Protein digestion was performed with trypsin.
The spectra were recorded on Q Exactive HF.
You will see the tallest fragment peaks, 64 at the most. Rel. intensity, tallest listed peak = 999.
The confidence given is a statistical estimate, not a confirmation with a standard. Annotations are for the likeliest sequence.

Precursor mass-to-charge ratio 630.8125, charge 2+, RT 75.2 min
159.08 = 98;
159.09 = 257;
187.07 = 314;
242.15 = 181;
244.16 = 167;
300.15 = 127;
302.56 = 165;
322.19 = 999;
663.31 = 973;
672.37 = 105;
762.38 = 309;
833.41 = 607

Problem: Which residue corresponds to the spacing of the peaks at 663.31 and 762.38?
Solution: Measured gap 99.07 versus residue mass 99.07: a match to valine (V).

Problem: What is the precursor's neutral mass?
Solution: 1259.610 Da, the result of (m/z minus 1.00728) times 2.

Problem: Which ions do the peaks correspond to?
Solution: 322.19 (y2 +FR), 663.31 (y5 +PED), 762.38 (y6 +V), 833.41 (y7 +A), 187.07 (b2 +DA), 300.15 (b3 +L), 159.08 (a2), 242.15 (internal LQ)

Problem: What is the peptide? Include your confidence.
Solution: DALQAVPEDFR
ID confidence: secure

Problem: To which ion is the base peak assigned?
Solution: For m/z 322.19, the assignment is y2: the last 2 residues (FR), charge 1+.

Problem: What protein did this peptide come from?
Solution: ECF RNA polymerase sigma factor SigR (sigR, A0A4Y4B8I7, Microbacterium maritypicum), residues 150 to 160; it is shared, with other genes numbering 3.